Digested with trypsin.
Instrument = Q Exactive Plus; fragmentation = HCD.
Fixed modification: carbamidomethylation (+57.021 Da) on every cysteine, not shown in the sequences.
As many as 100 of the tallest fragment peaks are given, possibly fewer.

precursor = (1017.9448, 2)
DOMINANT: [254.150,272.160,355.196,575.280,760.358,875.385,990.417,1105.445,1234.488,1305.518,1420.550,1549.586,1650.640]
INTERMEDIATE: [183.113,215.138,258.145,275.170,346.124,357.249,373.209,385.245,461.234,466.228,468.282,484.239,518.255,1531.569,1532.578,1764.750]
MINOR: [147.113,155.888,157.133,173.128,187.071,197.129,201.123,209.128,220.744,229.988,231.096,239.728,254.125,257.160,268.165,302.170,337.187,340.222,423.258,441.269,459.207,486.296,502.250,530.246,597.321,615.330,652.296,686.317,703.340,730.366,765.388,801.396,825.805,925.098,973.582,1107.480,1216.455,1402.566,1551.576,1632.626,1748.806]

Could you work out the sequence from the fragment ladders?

The precursor at m/z 1017.9448, charge 2+, has a neutral mass of 2033.875 Da.

In the y series, reading runs from the C-terminus and begins at water plus a proton (19.018):
y1 147.113: +128.095 = K
y2 275.170: +128.057 = Q
y? 461.234: +186.064 = possibly W, or A + D, or E + G (order not shown)
y? 518.255: +57.021 = G
y? 575.280: +57.025 = G
y? 703.340: +128.060 = Q
y? 760.358: +57.018 = G
y? 875.385: +115.027 = D
y? 990.417: +115.032 = D
y? 1105.445: +115.028 = D
y? 1234.488: +129.043 = E
y? 1305.518: +71.030 = A
y? 1420.550: +115.032 = D
y? 1549.586: +129.036 = E
y? 1650.640: +101.054 = T
Remaining mass between the last y ion and MH+: 384.24 = an unread stretch

The b ions, taken from the N-terminus, build up from a proton (1.007):
b2 201.123: +200.116 = possibly L/I + S, or T + V (order not shown)
b3 272.160: +71.037 = A
b4 385.245: +113.085 = L/I
b5 486.296: +101.051 = T
b6 615.330: +129.034 = E
b7 730.366: +115.036 = D
b8 801.396: +71.030 = A

These singly charged ions give only part of the sequence: <200.116>ALTEDAEDDDGQGG<186.064>QK. L = Leu or Ile.

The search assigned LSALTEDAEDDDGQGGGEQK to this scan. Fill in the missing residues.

LS weighs 200.116, for the gap of 200.116.
GE weighs 186.064, for the gap of 186.064.
Calculated mass 2033.866 Da; observed 2033.875 Da.

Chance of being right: 99%
Ion assignments: 254.150 b3-H2O, 1650.640 y16, 272.160 b3, 760.358 y8, 1420.550 y14, 575.280 y6, 1305.518 y13, 1234.488 y12, 1549.586 y15, 1105.445 y11, 875.385 y9, 990.417 y10, 183.113 b2-H2O, 357.249 a4, 215.138 int LT, 275.170 y2, 385.245 b4, 346.124 int TED, 518.255 y5, 468.282 b5-H2O, 258.145 y2-NH3, 1532.578 y15-NH3, 461.234 y4, 373.209 int SALT, 1531.569 y15-H2O, 1216.455 y12-H2O, 703.340 y7, 597.321 b6-H2O, 1632.626 y16-H2O, 201.123 b2, 730.366 b7, 801.396 b8, 686.317 y7-NH3, 486.296 b5, 147.113 y1, 231.096 int TE, 173.128 a2, 459.207 int LTED, 197.129 int LT-H2O, 615.330 b6, 187.071 int DA, 257.160 y2-H2O